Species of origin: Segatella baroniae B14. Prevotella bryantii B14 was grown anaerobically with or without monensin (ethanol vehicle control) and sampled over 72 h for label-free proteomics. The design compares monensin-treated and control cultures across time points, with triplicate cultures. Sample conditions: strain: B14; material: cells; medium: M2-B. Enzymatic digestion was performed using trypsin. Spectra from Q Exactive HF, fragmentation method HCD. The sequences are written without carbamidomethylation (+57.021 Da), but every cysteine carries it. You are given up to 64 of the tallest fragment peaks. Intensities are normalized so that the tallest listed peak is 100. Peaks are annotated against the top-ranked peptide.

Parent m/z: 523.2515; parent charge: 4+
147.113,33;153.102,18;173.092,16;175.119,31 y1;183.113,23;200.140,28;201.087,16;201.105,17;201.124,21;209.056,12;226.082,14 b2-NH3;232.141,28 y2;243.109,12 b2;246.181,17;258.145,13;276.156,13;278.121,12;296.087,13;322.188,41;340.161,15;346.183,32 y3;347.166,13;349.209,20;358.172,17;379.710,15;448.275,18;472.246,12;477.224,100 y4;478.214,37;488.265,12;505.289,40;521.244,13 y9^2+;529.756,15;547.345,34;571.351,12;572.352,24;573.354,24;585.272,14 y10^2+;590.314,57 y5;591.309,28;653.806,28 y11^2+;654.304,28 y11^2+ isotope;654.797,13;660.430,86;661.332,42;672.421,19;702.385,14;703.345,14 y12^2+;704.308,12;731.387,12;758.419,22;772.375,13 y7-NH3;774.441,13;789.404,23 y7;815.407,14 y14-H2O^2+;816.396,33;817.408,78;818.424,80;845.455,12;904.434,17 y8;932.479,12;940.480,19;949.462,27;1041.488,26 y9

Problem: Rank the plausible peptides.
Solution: NQEAELVHQHDQAIMNGR
Conf.: 99%
Lower-ranked matches: n/a

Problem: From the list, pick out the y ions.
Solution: y1, y2, y3, y4, y5, y7, y8, y9, y10, y11 and y12.

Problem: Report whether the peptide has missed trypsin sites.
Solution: No, none.

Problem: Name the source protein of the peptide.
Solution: Putative lipoprotein (PBR_1835, D8DUT2), residues 123 to 140.

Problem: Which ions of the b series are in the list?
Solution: b2.